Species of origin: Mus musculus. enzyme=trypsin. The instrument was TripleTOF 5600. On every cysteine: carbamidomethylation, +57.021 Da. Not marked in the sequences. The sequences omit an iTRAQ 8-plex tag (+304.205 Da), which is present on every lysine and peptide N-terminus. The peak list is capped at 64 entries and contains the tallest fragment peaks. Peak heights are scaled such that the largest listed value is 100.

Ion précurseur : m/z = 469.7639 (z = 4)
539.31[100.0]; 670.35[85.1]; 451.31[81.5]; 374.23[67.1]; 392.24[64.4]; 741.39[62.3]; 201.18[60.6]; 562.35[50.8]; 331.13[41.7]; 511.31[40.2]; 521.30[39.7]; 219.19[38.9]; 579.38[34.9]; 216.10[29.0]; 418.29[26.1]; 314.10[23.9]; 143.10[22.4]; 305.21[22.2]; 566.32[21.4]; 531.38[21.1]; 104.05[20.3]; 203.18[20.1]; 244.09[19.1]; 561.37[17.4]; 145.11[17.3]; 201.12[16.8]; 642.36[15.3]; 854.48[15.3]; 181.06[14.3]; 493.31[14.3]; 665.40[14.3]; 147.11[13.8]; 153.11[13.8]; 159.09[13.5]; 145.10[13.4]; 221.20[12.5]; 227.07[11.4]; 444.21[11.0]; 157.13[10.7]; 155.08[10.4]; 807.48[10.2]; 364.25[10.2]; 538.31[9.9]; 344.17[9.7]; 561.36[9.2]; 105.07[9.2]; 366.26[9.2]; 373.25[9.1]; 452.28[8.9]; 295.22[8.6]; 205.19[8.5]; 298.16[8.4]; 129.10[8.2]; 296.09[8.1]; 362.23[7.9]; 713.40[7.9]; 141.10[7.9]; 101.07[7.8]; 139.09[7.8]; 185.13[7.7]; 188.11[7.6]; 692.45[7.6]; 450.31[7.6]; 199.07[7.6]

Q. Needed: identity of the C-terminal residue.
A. K, that is, lysine.

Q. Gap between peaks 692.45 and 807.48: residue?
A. The gap equals 115.03 and corresponds to aspartate (D), which has a residue mass of 115.03.

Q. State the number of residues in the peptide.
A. 11 amino acid residues.

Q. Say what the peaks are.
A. 451.31 y1, 579.38 y2, 692.45 y3, 807.48 y4, 392.24 b1, 539.31 b2, 670.35 b3, 741.39 b4, 854.48 b5, 561.36 y2-H2O, 562.35 y2-NH3, 521.30 b2-H2O, 364.25 a1, 511.31 a2, 642.36 a3, 157.13 int AL-CO, 185.13 int AL, 201.12 int LS, 216.10 int SQ, 244.09 int QD, 331.13 int SQD, 444.21 int LSQD, 101.07 imm(Q), 104.05 imm(M), 305.21 tag ion

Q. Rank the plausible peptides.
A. SFMALSQDIQK [99%]

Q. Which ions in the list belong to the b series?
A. b1, b2, b3, b4 and b5.

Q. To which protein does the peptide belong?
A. Caprin-1 (Caprin1, Q60865), residues 113 to 123.